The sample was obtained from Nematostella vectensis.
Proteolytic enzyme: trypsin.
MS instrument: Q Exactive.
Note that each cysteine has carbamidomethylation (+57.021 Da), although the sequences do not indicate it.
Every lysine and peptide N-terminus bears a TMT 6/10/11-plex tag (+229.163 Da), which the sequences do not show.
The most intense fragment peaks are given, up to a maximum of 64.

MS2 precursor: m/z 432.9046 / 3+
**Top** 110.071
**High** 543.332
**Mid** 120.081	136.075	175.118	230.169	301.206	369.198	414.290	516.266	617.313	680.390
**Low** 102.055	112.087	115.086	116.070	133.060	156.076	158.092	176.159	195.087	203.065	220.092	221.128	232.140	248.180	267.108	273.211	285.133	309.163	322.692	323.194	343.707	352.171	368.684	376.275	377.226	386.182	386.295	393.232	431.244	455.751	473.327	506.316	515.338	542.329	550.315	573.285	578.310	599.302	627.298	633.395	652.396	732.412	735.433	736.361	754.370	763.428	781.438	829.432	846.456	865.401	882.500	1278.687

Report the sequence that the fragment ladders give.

The precursor ion at m/z 432.9046 carries charge 3+, so its neutral mass is 1295.692 Da.

y ladder (C-terminus first), start = water + proton (19.018):
y1 175.118: +156.100 = R
y2 232.140: +57.022 = G
y3 369.198: +137.058 = H
y4 516.266: +147.068 = F
y5 617.313: +101.047 = T
y6 754.370: +137.057 = H
Taking the last y ion from MH+ leaves 542.33 = a gap that this step does not resolve

Starting from a proton (1.007), the b series reads from the N-terminus:
b1 301.206: +300.199 = A with the terminal +229.16
b2 414.290: +113.084 = L/I
b3 543.332: +129.042 = E
b4 680.390: +137.058 = H
b5 781.438: +101.048 = T

Assigned peptide AIEHTFHGR, theoretical mass 1295.694 Da. Caveat: nothing in these steps tells L from I.

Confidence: confident
Annotated peaks:
* 102.055 = imm E
* 110.071 = imm H
* 112.087 = imm R-NH3
* 120.081 = imm F
* 158.092 = y1-NH3
* 175.118 = y1
* 195.087 = int(HG)
* 230.169 = cleaved tag
* 232.140 = y2
* 267.108 = int(EH)
* 273.211 = a1
* 285.133 = int(FH)
* 301.206 = b1
* 309.163 = y5²⁺
* 352.171 = y3-NH3
* 368.684 = y6-H2O²⁺
* 369.198 = y3
* 386.182 = int(HTF)
* 386.295 = a2
* 414.290 = b2
* 455.751 = b6-H2O²⁺
* 515.338 = a3
* 516.266 = y4
* 543.332 = b3
* 599.302 = y5-H2O
* 617.313 = y5
* 652.396 = a4
* 680.390 = b4
* 736.361 = y6-H2O
* 754.370 = y6
* 763.428 = b5-H2O
* 781.438 = b5
* 865.401 = y7-H2O